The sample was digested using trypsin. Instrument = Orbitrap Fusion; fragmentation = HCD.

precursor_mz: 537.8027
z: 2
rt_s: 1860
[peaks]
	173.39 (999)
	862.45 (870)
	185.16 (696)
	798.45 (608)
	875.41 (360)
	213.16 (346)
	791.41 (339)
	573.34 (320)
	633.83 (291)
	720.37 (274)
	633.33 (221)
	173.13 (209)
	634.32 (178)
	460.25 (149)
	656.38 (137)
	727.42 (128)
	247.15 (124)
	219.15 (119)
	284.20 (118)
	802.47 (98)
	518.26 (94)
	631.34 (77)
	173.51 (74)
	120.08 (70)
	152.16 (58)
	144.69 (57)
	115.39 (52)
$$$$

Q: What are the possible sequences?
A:
* VIAAM(ox)LEVGR	high

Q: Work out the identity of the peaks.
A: 460.25 = y4 | 573.34 = y5 +L | 720.37 = y6 +M(ox) | 791.41 = y7 +A | 862.45 = y8 +A | 213.16 = b2 +VI | 284.20 = b3 +A | 656.38 = y6-CH4SO | 798.45 = y8-CH4SO | 185.16 = a2

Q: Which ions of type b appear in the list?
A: b2 and b3.

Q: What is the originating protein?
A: Serine--tRNA ligase (serS, A0A0D8FR43), residues 403 to 412.